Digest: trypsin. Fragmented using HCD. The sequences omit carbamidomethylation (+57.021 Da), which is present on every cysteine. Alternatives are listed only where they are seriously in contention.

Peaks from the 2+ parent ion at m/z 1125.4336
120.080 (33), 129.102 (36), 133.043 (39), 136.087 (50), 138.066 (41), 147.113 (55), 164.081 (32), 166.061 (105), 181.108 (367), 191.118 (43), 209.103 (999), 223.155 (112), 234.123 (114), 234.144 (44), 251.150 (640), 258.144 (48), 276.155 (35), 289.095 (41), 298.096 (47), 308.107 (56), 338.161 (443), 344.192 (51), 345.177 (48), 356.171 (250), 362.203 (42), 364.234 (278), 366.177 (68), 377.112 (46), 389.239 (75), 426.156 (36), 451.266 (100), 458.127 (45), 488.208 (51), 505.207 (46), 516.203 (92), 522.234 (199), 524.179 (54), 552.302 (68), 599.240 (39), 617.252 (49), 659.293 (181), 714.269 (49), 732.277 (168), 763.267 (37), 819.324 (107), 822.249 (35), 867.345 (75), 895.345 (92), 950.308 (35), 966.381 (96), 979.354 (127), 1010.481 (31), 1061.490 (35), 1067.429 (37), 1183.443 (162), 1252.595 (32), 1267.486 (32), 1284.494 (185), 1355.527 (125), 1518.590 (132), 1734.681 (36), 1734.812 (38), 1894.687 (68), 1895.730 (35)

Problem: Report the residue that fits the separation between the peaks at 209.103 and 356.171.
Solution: The residue mass of phenylalanine (F) is 147.068, which matches the gap of 147.068.

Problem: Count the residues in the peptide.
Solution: 18 amino acid residues.

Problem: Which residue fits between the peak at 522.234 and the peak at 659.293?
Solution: A residue mass of 137.059, that of histidine (H), matches the observed gap of 137.059.

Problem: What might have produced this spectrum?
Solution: HAFCTDYATGFCCHCQSK (firm, 99%)

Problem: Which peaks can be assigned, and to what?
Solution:
147.113  y1
234.144  y2
362.203  y3
522.234  y4
659.293  y5
819.324  y6
979.354  y7
1183.443  y9
1284.494  y10
1355.527  y11
1518.590  y12
1734.681  y14
1894.687  y15
209.103  b2
356.171  b3
516.203  b4
617.252  b5
732.277  b6
895.345  b7
966.381  b8
1067.429  b9
129.102  y1-H2O
344.192  y3-H2O
345.177  y3-NH3
505.207  y4-NH3
338.161  b3-H2O
599.240  b5-H2O
714.269  b6-H2O
181.108  a2
488.208  a4
867.345  a7
289.095  internal-CQ
298.096  internal-CH
308.107  internal-FC
377.112  internal-CTD
426.156  internal-HCQ
458.127  internal-CCH
524.179  internal-FCTD
120.080  Imm-F
133.043  Imm-C(cam)

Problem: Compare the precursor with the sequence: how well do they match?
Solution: The m/z should be 1125.4346 in theory, so the error is -0.9 ppm.

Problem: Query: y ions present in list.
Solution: y1, y2, y3, y4, y5, y6, y7, y9, y10, y11, y12, y14 and y15.